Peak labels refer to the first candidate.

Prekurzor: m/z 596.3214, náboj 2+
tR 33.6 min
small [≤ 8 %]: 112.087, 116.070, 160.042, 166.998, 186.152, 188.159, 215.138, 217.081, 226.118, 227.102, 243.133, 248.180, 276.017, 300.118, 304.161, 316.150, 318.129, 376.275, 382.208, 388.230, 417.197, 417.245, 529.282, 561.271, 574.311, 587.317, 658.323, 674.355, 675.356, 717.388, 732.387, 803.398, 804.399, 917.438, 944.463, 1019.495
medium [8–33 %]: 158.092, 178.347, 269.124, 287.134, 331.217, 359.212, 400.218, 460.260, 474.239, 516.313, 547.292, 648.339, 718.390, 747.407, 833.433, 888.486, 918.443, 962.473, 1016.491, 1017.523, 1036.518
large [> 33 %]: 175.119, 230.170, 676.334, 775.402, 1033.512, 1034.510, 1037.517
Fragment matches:
ion	m/z
y1	175.119
y2	304.161
y3	417.245
y4	516.313
y6	732.387
y7	833.433
b1	359.212
b2	460.260
b3	547.292
b4	676.334
b5	775.402
b6	888.486
b7	1017.523
y1-NH3	158.092
y2-NH3	287.134
y3-NH3	400.218
b3-H2O	529.282
b4-H2O	658.323
a1	331.217
a4	648.339
a5	747.407
prec-H2O++	587.317
LE-CO internal	215.138
SE internal	217.081
LE internal	243.133
TSE-H2O internal	300.118
SEV internal	316.150
TSE internal	318.129
TSEV internal	417.197
immonium R-NH3	112.087
cleaved tag	230.170
Ranking:
  [TMT6plex]-ETSEVLER [99%]
Mods: a TMT 6/10/11-plex tag on the N-terminus
Formula: C47[13C]4H87N12[15N]O19
Precursor mass error: -5.3 ppm
Explained intensity: 63%
Backbone bonds with an ion: 7 of 7
Observed mass: 1190.628 Da
Probable second peptide in the scan: [TMT6plex]-EDSIENVR/2 at m/z 595.81, with y3 388.230, b2 474.239, b3 561.271, b4 674.355, y6 717.388, b5 803.398, b6 917.438

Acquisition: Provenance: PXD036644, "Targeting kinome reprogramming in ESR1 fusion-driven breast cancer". Species listed for the study: Homo sapiens and Mus musculus. Conditions of this sample: material: patient-derived xenograft tumor; clinical group: ER-positive breast cancer; fraction: 04. Protein digestion was performed with trypsin. MS2 spectra: HCD, acquired on LTQ Orbitrap.